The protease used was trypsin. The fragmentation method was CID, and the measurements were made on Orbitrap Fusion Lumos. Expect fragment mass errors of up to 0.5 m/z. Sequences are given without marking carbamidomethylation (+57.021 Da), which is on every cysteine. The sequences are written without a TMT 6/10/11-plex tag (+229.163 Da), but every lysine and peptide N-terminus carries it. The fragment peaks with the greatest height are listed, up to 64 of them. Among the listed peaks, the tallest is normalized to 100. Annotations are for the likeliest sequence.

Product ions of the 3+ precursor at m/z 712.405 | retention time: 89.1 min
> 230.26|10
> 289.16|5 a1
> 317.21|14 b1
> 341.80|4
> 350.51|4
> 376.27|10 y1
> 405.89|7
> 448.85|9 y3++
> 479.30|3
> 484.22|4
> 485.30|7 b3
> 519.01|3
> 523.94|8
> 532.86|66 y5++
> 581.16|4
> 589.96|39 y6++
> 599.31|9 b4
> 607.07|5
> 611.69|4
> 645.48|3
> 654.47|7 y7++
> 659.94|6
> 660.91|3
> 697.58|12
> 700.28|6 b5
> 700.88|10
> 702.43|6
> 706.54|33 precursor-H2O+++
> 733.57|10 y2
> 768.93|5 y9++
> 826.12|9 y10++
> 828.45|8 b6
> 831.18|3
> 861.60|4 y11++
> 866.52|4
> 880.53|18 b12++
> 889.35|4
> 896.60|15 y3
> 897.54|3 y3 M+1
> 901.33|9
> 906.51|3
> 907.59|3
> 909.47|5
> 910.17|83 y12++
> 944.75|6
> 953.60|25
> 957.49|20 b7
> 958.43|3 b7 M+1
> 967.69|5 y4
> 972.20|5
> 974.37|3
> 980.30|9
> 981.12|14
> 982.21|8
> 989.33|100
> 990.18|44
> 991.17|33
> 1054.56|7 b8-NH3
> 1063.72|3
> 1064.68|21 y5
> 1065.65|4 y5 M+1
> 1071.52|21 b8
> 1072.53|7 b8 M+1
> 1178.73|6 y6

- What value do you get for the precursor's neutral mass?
  Result 2134.193 Da; calc: (m/z − 1.00728) × 3.

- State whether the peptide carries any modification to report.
  No, none to report.

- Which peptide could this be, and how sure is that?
    SPANTQENPAYKK	firm, 99%

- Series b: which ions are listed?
  b1, b3, b4, b5, b6, b7, b8 and b12.

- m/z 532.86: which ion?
  The ion at m/z 532.86 is y5++, corresponding to the last 5 residues (PAYKK), charge 2+.

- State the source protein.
  Acyl-coenzyme A oxidase (Acox2, A6K0B3), residues 713 to 725.

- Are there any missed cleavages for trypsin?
  Missed cleavage count: 1; located after K12.